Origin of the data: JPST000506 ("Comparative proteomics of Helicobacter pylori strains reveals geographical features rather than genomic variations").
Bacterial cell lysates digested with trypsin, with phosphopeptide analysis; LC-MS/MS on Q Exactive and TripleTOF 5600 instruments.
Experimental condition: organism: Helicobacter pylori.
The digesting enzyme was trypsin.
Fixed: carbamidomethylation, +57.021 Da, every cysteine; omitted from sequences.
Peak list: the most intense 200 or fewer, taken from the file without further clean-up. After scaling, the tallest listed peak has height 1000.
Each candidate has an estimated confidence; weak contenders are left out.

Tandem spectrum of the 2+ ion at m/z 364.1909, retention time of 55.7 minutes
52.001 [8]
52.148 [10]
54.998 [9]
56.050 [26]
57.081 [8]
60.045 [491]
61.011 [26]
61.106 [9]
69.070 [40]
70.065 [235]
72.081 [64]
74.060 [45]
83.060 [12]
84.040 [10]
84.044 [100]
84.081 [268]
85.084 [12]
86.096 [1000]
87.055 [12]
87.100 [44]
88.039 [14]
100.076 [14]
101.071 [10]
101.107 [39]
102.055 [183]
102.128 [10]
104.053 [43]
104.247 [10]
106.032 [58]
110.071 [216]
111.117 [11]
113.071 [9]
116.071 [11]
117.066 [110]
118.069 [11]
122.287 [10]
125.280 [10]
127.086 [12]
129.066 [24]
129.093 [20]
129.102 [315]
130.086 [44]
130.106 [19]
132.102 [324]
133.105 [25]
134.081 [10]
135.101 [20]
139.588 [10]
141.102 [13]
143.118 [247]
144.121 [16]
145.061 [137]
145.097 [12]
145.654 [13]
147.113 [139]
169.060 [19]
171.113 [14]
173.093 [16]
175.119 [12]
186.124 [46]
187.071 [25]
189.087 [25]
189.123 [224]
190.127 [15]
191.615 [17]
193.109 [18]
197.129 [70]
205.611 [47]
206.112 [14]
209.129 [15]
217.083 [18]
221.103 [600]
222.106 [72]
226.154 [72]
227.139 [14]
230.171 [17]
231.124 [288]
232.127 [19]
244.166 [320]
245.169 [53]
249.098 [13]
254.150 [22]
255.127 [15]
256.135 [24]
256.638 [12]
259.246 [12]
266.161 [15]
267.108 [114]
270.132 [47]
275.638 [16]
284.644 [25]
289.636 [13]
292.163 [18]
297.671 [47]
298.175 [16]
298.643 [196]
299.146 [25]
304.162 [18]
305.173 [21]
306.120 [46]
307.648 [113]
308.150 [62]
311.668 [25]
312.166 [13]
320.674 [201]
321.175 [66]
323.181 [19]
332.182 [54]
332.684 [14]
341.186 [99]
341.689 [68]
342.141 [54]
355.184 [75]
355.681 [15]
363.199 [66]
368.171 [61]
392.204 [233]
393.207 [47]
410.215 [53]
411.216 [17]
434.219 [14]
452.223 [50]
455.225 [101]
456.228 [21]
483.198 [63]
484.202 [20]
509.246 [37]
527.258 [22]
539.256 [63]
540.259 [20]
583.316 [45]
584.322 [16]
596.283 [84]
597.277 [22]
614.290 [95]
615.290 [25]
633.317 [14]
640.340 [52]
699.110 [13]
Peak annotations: y1+ (132.102), y2+ (189.123), y4+ (455.225), y5+ (583.316), y5++ (292.163), y6+ (640.340), y6++ (320.674), b2+ (145.061), b4+ (410.215), b4++ (205.611), b5+ (539.256), b5++ (270.132), b6+ (596.283), b6++ (298.643), y2-H2O+ (171.113), y6-H2O++ (311.668), b4-H2O+ (392.204), b6-H2O++ (289.636), a1+ (60.045), a2+ (117.066), parent-H2O++ (355.184), int(EG-H2O) (169.060), int(GK) (186.124), int(EG) (187.071), int(HE-H2O) (249.098), int(KH) (266.161), int(HE) (267.108), int(GKH) (323.181), int(GKHE) (452.223), immonium E-H2O (84.044), immonium K-NH3 (84.081), immonium L/I (86.096), immonium K (101.107), immonium E (102.055), immonium H (110.071), immonium K-NH3 13C (85.084), immonium L/I 13C (87.100), a2+ 13C (118.069), y1+ 13C (133.105), y2+ 13C (190.127), b4++ 13C (206.112), b6++ 13C (299.146), y6++ 13C (321.175), b4-H2O+ 13C (393.207), b4+ 13C (411.216), y4+ 13C (456.228), b5+ 13C (540.259), y5+ 13C (584.322)
Possible peptides:
- SGKHEGI: 98%
Modifications: none
Molecular formula: C30H50N10O11
Calculated mass: 726.3661 Da
Precursor error: +1.6 ppm
Intensity explained: 53%
Bonds covered: 6 of 6
Measured neutral mass: 726.367 Da